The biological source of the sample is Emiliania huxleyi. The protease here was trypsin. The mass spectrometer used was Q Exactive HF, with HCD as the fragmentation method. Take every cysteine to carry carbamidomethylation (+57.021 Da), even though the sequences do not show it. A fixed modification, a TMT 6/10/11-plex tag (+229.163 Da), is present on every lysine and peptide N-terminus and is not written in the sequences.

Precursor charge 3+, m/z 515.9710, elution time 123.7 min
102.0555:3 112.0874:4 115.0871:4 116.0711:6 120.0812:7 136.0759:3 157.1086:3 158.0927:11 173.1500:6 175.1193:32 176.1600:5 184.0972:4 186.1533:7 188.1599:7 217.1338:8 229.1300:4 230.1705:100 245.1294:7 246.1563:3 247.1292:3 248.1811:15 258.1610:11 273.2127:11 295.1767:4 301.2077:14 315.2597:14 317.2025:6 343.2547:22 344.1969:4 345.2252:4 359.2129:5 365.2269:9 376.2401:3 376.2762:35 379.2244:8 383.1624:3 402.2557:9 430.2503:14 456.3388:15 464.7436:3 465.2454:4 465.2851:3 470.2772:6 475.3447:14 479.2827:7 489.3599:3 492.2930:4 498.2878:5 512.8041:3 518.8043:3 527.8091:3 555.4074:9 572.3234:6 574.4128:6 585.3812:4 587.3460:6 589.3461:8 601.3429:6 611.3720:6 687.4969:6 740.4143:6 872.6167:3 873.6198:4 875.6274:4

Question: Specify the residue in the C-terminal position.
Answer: Arginine, written R.

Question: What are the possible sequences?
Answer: ERLELSPFVAR, probability 0.99

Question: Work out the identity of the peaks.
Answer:
y1+: 175.1193
y2+: 246.1563
y3+: 345.2252
y4+: 492.2930
y5+: 589.3461
y5++: 295.1767
b1+: 359.2129
b2++: 258.1610
b4++: 379.2244
b6++: 479.2827
b7++: 527.8091
b8++: 601.3429
y1-H2O+: 157.1086
y1-NH3+: 158.0927
y2-NH3+: 229.1300
y5-NH3+: 572.3234
b2-NH3+: 498.2878
b3-NH3+: 611.3720
b4-NH3+: 740.4143
b6-H2O++: 470.2772
b7-H2O++: 518.8043
int PFV: 344.1969
E immonium: 102.0555
R-NH3 immonium: 112.0874
F immonium: 120.0812
tag ion: 230.1705

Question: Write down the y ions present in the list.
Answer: y1, y2, y3, y4 and y5.

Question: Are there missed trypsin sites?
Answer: 1: after R2.

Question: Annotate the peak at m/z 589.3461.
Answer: At m/z 589.3461: y5+, corresponding to the last 5 residues (PFVAR), charge 1+.